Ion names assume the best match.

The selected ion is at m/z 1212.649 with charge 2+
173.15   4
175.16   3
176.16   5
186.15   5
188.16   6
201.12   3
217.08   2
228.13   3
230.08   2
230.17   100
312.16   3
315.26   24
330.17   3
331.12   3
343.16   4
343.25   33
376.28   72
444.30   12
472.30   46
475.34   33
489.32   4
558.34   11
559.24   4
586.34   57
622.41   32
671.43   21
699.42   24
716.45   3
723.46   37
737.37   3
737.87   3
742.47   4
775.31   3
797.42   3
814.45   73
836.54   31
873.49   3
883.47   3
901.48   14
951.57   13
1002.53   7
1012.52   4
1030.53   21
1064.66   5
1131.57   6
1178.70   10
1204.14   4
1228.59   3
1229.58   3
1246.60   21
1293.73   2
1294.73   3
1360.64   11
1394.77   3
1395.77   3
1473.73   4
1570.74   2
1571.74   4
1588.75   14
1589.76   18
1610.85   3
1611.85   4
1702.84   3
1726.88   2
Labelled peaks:
| m/z | ion |
|---|---|
| 217.08 | int. SE |
| 228.13 | int. NI |
| 230.08 | int. DN |
| 230.17 | whole tag |
| 312.16 | int. DIT-H2O |
| 315.26 | a1+ |
| 330.17 | int. DIT |
| 331.12 | int. TDN |
| 343.16 | int. NID |
| 343.25 | b1+ |
| 376.28 | y1+ |
| 444.30 | a2+ |
| 472.30 | b2+ |
| 475.34 | y2+ |
| 558.34 | a3+ |
| 586.34 | b3+ |
| 622.41 | y3+ |
| 671.43 | a4+ |
| 699.42 | b4+ |
| 723.46 | y4+ |
| 797.42 | b5-NH3+ |
| 814.45 | b5+ |
| 836.54 | y5+ |
| 873.49 | a6+ |
| 883.47 | b6-H2O+ |
| 901.48 | b6+ |
| 951.57 | y6+ |
| 1002.53 | a7+ |
| 1012.52 | b7-H2O+ |
| 1030.53 | b7+ |
| 1064.66 | y7+ |
| 1131.57 | b8+ |
| 1178.70 | y8+ |
| 1204.14 | prec-NH3++ |
| 1228.59 | b9-H2O+ |
| 1229.58 | b9-NH3+ |
| 1246.60 | b9+ |
| 1293.73 | y9+ |
| 1294.73 | y9+ 13C |
| 1360.64 | b10+ |
| 1394.77 | y10+ |
| 1395.77 | y10+ 13C |
| 1473.73 | b11+ |
| 1570.74 | b12-H2O+ |
| 1571.74 | b12-NH3+ |
| 1588.75 | b12+ |
| 1589.76 | b12+ 13C |
| 1610.85 | y12+ |
| 1611.85 | y12+ 13C |
Leading candidate: (tmt)-LENIDSETDNLDITFVK(tmt), probability 99%
Mods: a TMT 6/10/11-plex tag on the N-terminus and a TMT 6/10/11-plex tag on K17
Molecular formula: C101[13C]8H176N22[15N]2O37
Bonds covered: 16 of 16
Observed mass: 2423.283 Da

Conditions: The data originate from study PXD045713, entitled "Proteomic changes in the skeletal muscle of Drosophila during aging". Sample source (organism): Drosophila melanogaster. Experimental condition: run type: fraction series; strain: w1118; material: thorax (skeletal muscle), male; mixed conditions: age 1 week and 8 weeks; fraction: 11. Enzyme used for proteolysis: trypsin. Mass spectrometer: Orbitrap Fusion. Fragmentation method: HCD.